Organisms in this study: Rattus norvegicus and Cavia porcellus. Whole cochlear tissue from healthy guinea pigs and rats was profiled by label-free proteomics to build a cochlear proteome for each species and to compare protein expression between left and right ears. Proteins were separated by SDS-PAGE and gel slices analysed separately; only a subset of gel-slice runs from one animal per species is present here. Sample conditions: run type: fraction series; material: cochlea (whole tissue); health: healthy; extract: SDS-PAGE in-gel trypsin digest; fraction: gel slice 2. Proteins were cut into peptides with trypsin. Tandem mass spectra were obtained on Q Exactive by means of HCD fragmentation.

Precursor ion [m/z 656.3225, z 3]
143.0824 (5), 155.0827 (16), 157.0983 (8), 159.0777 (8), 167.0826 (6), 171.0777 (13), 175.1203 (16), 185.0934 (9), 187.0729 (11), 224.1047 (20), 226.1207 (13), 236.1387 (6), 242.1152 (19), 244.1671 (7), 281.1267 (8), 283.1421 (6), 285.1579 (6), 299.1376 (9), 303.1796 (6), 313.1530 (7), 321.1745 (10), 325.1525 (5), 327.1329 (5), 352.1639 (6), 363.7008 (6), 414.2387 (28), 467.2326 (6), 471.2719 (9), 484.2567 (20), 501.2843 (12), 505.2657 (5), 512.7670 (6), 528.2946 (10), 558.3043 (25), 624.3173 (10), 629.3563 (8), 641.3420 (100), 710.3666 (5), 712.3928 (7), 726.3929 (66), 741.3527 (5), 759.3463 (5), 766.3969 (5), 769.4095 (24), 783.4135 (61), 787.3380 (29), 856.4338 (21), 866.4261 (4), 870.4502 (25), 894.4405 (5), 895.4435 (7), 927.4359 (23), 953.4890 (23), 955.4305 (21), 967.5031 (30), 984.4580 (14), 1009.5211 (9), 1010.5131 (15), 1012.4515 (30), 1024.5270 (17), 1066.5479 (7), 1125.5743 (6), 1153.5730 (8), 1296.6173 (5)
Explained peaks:
175.1203  y_1
Candidate peptides:
1. FQGNPGEPGEPGVSGPMGPR	weak
Neutral mass: 1965.946 Da